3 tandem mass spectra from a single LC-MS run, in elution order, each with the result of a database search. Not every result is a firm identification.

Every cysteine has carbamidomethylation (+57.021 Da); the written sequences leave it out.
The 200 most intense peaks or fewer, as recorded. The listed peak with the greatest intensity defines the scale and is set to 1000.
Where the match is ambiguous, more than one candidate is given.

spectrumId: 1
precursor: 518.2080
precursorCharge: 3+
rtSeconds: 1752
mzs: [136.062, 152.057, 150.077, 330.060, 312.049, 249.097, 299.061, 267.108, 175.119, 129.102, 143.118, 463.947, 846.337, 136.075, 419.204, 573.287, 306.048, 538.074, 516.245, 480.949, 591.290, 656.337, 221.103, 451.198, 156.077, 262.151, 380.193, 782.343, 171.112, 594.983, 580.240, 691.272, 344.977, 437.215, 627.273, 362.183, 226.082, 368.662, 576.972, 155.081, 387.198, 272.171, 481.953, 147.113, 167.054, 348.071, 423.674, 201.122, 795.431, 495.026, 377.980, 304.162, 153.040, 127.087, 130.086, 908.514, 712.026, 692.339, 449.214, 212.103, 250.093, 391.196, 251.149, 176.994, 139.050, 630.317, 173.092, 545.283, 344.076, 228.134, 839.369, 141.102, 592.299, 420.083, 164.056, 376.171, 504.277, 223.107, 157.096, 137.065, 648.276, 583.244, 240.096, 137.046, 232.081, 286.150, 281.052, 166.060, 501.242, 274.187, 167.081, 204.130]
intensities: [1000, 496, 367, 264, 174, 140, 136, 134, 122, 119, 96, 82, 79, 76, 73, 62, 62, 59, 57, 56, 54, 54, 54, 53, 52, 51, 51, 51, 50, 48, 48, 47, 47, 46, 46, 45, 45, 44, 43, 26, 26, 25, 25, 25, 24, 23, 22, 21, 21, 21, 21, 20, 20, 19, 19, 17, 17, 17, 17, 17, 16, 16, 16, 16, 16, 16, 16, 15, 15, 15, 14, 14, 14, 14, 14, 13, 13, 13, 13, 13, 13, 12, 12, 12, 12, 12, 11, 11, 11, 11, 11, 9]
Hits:
  EHLGPGS(ph)SQEM(ox)ER, 50%
  EHLGPGSS(ph)QEM(ox)ER, 50%
Source protein: Secretogranin-2 (Scg2, Q03517); Observed mass: 1551.602 Da
Peak labels (best match):
175.119 → y1 +R
304.162 → y2 +E
451.198 → y3 +M(ox)
580.240 → y4 +E
267.108 → b2 +EH
380.193 → b3 +L
437.215 → b4 +G
591.290 → b6 +PG
286.150 → y2-H2O
387.198 → y3-CH4SO
516.245 → y4-CH4SO
691.272 → y5-NH3
249.097 → b2-H2O
362.183 → b3-H2O
419.204 → b4-H2O
592.299 → b6 M+1

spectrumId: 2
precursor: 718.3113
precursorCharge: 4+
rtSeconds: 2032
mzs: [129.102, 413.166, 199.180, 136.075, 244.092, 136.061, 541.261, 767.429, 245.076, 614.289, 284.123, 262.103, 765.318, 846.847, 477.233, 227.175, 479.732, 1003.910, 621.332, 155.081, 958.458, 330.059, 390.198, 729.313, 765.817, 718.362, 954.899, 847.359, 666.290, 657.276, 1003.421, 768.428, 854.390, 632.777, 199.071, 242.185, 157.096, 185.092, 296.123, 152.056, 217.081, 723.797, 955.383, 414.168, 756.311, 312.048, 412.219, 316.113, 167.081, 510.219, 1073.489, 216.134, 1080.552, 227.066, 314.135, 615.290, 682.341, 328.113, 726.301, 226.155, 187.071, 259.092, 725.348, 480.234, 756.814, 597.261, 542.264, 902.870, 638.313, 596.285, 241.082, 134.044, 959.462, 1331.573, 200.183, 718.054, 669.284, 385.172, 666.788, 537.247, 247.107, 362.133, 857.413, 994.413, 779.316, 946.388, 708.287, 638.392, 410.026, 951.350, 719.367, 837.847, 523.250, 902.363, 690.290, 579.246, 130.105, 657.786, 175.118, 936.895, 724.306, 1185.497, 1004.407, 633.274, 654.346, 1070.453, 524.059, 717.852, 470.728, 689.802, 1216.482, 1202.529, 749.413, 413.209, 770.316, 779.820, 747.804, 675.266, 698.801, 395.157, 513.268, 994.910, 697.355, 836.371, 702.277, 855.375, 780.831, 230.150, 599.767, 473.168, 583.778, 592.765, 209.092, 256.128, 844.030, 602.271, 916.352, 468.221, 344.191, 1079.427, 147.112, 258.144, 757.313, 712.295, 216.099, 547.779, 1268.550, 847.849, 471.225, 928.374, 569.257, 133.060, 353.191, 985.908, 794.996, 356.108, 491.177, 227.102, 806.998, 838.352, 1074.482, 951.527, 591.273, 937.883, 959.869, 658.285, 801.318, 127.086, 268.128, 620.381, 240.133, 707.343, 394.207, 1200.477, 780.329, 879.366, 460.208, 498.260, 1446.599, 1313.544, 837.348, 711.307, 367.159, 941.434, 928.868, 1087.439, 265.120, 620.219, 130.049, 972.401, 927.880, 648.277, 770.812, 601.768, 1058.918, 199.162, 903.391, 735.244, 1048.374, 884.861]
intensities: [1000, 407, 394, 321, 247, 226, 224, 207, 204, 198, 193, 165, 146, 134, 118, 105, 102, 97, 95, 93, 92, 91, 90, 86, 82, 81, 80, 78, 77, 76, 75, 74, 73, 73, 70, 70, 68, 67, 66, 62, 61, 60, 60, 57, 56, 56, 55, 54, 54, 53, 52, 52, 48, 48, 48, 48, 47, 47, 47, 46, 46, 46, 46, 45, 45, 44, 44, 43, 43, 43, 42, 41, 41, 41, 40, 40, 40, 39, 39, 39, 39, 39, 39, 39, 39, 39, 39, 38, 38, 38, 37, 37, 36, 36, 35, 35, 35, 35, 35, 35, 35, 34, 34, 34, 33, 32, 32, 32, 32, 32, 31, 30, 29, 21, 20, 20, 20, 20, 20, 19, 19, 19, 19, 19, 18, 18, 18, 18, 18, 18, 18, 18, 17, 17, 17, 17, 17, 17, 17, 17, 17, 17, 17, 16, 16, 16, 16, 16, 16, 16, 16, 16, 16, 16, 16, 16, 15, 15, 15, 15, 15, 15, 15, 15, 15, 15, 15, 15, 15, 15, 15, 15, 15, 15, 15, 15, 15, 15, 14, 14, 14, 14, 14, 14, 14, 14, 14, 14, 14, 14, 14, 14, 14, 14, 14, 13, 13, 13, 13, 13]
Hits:
  LLKPGEEPSEYT(ph)DEEDTKDHSKQD, 99%
Mass error: -0.6 ppm; Source protein: Membrane-associated progesterone receptor component 2 (Pgrmc2, Q80UU9); Observed mass: 2869.216 Da
Peak labels:
134.044 → y1 +D
262.103 → y2 +Q
390.198 → y3 +K
477.233 → y4 +S
614.289 → y5 +H
729.313 → y6 +D
857.413 → y7 +K
958.458 → y8 +T
479.732 → y8²⁺
1073.489 → y9 +D
537.247 → y9²⁺
1202.529 → y10 +E
601.768 → y10²⁺
1331.573 → y11 +E
666.290 → y11²⁺
1446.599 → y12 +D
723.797 → y12²⁺
227.175 → b2 +LL
638.392 → b6
767.429 → b7 +E
951.527 → b9 +PS
1080.552 → b10 +E
244.092 → y2-H2O
245.076 → y2-NH3
460.208 → y4-NH3
596.285 → y5-H2O
597.261 → y5-NH3
711.307 → y6-H2O
712.295 → y6-NH3
941.434 → y8-NH3
470.728 → y8-H2O²⁺
1185.497 → y10-NH3
592.765 → y10-H2O²⁺
1313.544 → y11-H2O
657.276 → y11-H2O²⁺
765.318 → y13-H3PO4²⁺
846.847 → y14-H3PO4²⁺
951.350 → y15-H2O²⁺
954.899 → y16-H3PO4²⁺
1003.421 → y17-H3PO4²⁺
620.381 → b6-H2O
749.413 → b7-H2O
199.180 → a2
127.086 → internal PG-CO
155.081 → internal PG
157.096 → internal PS-CO
167.081 → internal PS-H2O
185.092 → internal PS
187.071 → internal GE
199.071 → internal SE-H2O
209.092 → internal EP-H2O
216.134 → internal SK
217.081 → internal SE
226.155 → internal KP
227.102 → internal EP
230.150 → internal TK
241.082 → internal EE-H2O
242.185 → internal LK
259.092 → internal EE
284.123 → internal PGE
296.123 → internal EPS-H2O
314.135 → internal EPS
316.113 → internal GEE
344.191 → internal SKQ
353.191 → internal HSK
412.219 → internal KPGE
413.166 → internal PGEE
468.221 → internal KDHS
510.219 → internal PGEEP
136.075 → imm(Y)
200.183 → a2 M+1
414.168 → internal PGEE M+1
471.225 → y8-H2O²⁺ M+1
480.234 → y8²⁺ M+1
602.271 → y10²⁺ M+1
615.290 → y5 M+1
666.788 → y11²⁺ M+1
765.817 → y13-H3PO4²⁺ M+1
768.428 → b7 M+1
959.462 → y8 M+1

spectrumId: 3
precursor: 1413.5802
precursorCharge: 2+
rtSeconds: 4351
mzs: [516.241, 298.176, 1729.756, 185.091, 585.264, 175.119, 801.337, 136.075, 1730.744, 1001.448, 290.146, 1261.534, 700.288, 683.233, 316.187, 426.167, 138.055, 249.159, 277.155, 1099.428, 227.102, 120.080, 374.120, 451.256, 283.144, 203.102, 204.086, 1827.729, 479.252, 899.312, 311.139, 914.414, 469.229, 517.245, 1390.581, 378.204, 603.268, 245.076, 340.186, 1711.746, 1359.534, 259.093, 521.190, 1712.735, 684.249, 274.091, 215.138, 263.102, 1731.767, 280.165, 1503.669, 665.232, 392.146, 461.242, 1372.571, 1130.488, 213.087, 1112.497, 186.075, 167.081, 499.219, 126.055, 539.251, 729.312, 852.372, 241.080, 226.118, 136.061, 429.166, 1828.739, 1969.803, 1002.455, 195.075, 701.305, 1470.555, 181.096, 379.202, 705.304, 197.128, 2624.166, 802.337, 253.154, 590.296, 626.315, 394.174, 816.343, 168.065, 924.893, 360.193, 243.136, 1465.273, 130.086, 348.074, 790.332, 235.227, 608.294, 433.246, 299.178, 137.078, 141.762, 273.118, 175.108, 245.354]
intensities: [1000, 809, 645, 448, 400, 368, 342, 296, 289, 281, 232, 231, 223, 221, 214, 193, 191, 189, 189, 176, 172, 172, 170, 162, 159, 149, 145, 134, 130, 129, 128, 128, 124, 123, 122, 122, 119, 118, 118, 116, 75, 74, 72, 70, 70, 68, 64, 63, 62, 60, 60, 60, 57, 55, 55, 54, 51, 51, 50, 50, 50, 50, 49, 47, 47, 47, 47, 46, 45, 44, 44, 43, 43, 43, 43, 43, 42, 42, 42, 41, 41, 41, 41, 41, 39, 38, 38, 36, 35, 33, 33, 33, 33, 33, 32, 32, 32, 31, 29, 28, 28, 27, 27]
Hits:
  TTLYFDEEPELEMESLTDS(ph)PEDR, 99%
Mass error: -2.0 ppm; Source protein: Protein piccolo (Pclo, Q9QYX7); Observed mass: 2825.146 Da
Peak labels:
175.119 → y1 +R
290.146 → y2 +D
516.241 → y4 +PE
683.233 → y5 +S(ph)
899.312 → y7 +TD
1099.428 → y9 +SL
1827.729 → y15
203.102 → b2 +TT
316.187 → b3 +L
479.252 → b4 +Y
626.315 → b5 +F
273.118 → y2-NH3
499.219 → y4-NH3
585.264 → y5-H3PO4
665.232 → y5-H2O
700.288 → y6-H3PO4
914.414 → y8-H3PO4
1001.448 → y9-H3PO4
1130.488 → y10-H3PO4
1261.534 → y11-H3PO4
1390.581 → y12-H3PO4
1470.555 → y12-H2O
1503.669 → y13-H3PO4
1729.756 → y15-H3PO4
185.091 → b2-H2O
298.176 → b3-H2O
461.242 → b4-H2O
852.372 → b7-H2O
175.108 → a2
451.256 → a4
197.128 → internal TL-H2O
215.138 → internal TL
227.102 → internal EP
241.080 → internal EE-H2O
243.136 → internal EL
245.076 → internal DE
249.159 → internal LY-CO
259.093 → internal EE
263.102 → internal FD
277.155 → internal LY
283.144 → internal YF-CO
311.139 → internal YF
340.186 → internal PEL
360.193 → internal TLY-H2O
374.120 → internal DEE
378.204 → internal TLY
392.146 → internal FDE
426.167 → internal YFD
469.229 → internal EPEL
521.190 → internal FDEE
539.251 → internal LYFD
729.312 → internal PELEME
120.080 → imm(F)
136.075 → imm(Y)
137.078 → imm(Y) M+1
299.178 → b3-H2O M+1
517.245 → y4 M+1
1002.455 → y9-H3PO4 M+1
1730.744 → y15-H3PO4 M+1
1828.739 → y15 M+1

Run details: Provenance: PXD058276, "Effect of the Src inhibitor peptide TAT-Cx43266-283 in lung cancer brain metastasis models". The sample under study is from Mus musculus. Digest: trypsin. The instrument was Q Exactive.